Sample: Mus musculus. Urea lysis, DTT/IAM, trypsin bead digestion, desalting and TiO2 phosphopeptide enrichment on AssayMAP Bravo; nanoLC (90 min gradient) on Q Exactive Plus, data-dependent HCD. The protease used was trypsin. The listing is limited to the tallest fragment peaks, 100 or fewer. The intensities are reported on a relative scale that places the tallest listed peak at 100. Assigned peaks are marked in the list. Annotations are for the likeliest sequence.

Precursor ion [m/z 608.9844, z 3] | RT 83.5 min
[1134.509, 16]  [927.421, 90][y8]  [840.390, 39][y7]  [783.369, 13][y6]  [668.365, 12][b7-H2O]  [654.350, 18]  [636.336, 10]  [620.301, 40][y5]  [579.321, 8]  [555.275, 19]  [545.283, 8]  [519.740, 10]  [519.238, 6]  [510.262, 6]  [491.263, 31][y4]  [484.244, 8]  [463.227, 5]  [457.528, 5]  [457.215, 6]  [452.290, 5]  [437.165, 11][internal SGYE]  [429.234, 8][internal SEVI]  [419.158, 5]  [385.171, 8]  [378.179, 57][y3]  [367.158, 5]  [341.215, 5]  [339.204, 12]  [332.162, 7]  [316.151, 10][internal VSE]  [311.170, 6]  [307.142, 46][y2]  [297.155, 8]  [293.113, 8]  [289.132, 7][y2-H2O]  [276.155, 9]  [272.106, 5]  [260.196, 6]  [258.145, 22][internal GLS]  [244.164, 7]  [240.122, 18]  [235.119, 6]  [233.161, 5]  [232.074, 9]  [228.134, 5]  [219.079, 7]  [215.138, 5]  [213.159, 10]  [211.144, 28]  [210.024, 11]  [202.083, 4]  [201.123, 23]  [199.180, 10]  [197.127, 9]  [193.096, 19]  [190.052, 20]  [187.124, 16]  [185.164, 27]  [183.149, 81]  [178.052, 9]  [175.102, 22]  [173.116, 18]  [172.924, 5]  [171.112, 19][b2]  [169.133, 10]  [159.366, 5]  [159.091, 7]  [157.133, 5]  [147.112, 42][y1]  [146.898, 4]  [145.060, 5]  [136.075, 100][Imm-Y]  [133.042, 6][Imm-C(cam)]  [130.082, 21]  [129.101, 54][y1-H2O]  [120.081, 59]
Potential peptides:
1) IGLSVSEVISGYEIAC[Carbamidomethyl]K (0.99)
Calculated mass: 1823.9339 Da
Error: -1.4 ppm
Intensity explained: 46%
Observed mass: 1823.931 Da
Order not shown by the fragments: I1-G2, L3-I9